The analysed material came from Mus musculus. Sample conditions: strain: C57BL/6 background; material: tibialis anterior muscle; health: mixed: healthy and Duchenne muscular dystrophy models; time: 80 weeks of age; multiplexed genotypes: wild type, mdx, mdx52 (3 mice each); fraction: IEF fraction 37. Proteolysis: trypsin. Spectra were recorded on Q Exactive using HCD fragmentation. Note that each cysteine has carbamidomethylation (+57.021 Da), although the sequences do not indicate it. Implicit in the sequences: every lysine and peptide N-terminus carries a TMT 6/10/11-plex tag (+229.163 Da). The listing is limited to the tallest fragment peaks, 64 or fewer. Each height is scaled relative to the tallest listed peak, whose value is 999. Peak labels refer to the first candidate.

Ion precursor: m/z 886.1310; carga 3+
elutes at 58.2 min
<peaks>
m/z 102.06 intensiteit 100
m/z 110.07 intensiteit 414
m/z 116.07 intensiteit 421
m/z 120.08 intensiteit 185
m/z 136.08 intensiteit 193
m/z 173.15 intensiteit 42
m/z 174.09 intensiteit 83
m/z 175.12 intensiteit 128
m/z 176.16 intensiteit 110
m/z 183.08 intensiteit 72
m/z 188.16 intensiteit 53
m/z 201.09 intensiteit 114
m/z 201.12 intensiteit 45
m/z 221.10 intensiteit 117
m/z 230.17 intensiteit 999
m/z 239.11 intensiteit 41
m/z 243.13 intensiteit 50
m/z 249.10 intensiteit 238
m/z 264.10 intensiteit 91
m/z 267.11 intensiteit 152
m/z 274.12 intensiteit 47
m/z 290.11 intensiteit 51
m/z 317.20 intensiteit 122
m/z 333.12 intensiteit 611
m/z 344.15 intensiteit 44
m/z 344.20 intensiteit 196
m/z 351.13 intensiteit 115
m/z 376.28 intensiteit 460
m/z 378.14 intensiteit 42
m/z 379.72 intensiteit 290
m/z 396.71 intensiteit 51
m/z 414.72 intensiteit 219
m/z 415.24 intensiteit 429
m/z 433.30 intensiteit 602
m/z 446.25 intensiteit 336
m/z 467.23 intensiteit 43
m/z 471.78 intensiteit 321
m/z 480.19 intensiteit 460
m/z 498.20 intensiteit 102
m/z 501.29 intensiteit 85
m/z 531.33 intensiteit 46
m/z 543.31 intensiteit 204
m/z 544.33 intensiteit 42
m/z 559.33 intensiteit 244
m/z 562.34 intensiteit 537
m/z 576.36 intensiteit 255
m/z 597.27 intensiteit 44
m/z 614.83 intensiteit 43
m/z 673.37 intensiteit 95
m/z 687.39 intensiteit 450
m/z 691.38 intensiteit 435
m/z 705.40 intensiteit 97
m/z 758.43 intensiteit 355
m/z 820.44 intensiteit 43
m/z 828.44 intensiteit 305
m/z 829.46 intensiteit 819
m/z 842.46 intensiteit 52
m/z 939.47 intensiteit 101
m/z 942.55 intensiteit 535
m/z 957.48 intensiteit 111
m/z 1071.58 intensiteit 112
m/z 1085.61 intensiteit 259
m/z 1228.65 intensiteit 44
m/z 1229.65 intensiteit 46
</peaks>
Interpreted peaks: y1 +K 376.28 | y2 +G 433.30 | y3 +E 562.34 | y4 +E 691.38 | y5 +H 828.44 | y5 2+ 414.72 | y6 +E 957.48 | b1 +S 317.20 | b2 +E 446.25 | b3 +L 559.33 | b4 +Q 687.39 | b5 +A 758.43 | b6 +A 829.46 | b7 +L 942.55 | b8 +E(+14.02) 1085.61 | y3-H2O 544.33 | y4-H2O 673.37 | y6-H2O 939.47 | a3 531.33 | internal-EA-H2O 183.08 | internal-EA 201.09 | internal-SL 201.12 | internal-EH-CO 239.11 | internal-EL 243.13 | internal-EH-H2O 249.10 | internal-EH 267.11 | internal-E(+14.02)EA 344.15 | internal-SLEH 467.23 | imm(E) 102.06 | imm(H) 110.07 | cleaved tag 230.17
ID: SELQAALE(+14.02)EAE(+14.02)ASLEHEEGK
Confidence in the match: tentative, 45%
Not ruled out: SELQAALE(+14.02)E(+14.02)AEASLEHEEGK (tentative, 45%)
Localization is not certain.
Protein: Myosin-1 (Myh1, Q5SX40) | Location: 1545-1564 | Organism: Mus musculus | Precursor neutral mass: 2655.371 Da